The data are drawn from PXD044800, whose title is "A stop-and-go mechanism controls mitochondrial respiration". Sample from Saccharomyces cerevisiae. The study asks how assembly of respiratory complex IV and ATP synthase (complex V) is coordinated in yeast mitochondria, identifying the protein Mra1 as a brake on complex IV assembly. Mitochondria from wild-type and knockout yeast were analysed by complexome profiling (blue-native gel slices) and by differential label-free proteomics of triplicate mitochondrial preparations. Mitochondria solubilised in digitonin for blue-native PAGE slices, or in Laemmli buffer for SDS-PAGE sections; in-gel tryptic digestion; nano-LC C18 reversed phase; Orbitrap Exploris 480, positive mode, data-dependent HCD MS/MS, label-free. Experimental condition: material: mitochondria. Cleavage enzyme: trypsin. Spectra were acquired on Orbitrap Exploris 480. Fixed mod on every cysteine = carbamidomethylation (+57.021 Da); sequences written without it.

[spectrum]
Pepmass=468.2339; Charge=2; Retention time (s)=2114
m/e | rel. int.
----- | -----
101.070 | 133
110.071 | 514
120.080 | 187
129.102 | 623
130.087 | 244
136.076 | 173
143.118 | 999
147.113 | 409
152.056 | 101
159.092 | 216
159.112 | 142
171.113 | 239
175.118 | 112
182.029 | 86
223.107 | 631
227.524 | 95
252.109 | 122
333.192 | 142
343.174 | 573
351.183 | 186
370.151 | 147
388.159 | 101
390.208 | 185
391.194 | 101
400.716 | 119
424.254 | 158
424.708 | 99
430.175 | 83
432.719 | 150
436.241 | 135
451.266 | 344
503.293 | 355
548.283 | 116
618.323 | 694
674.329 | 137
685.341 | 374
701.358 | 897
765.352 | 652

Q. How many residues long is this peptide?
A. Length: 8 residues.

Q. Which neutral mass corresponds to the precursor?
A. 934.453 Da, the result of (m/z minus 1.00728) times 2.

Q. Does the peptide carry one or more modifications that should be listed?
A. Yes. The peptide carries the following: oxidation on M3.

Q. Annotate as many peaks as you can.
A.
175.118  y1 +R
390.208  y3 +QS
503.293  y4 +L
618.323  y5 +D
765.352  y6 +M[Oxidation]
432.719  y7^2+ +V
171.113  b2 +AV
674.329  b6
701.358  y6-CH4SO
400.716  y7-CH4SO^2+
143.118  a2
101.070  Imm-Q

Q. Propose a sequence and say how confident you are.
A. AVM[Oxidation]DLQSR (confident)

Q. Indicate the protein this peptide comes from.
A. Cytochrome c oxidase subunit 5A, mitochondrial (COX5A, P00424), residues 30 to 37.